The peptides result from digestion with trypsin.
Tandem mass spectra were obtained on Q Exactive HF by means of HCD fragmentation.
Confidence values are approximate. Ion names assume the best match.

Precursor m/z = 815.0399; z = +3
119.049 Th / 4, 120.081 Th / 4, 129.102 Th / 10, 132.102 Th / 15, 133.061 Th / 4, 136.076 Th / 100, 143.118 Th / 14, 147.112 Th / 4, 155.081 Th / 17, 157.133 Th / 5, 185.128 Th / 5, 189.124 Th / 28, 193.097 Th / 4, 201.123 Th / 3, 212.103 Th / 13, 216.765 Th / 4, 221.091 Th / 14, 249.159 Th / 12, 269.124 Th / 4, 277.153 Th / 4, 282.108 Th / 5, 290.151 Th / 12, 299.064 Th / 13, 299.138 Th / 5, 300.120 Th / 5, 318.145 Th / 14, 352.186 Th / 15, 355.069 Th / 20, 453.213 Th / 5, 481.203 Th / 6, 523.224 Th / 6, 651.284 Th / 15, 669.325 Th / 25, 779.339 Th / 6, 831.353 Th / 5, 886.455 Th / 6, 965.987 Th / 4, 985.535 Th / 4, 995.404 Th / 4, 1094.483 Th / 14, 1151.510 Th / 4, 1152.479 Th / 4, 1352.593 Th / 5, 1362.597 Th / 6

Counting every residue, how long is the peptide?
Peptide length = 24 residues.

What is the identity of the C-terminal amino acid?
L/I = leucine or isoleucine.

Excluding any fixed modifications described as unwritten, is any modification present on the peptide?
No, none to report.

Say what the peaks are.
y1 at 132.102, imm. Y at 136.076, GP internal at 155.081, y2 at 189.124, GY-CO internal at 193.097, SL internal at 201.123, PN internal at 212.103, GY internal at 221.091, GPN internal at 269.124, PDS-H2O internal at 282.108, PDS internal at 300.120, PGY internal at 318.145, y3 at 352.186, PGYY internal at 481.203, b5 at 523.224, b6 at 651.284, y6 at 669.325, b8 at 779.339, b17++ at 831.353, b10 at 995.404, b11 at 1094.483, b12 at 1151.510, b14 at 1362.597

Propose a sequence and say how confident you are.
GHDNVQGATDVGPNPDSLPGYYGL, 99%

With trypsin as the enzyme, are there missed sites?
Missed cleavages: none.

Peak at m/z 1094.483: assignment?
m/z 1094.483, ion b11, the first 11 residues (GHDNVQGATDV), charge 1+.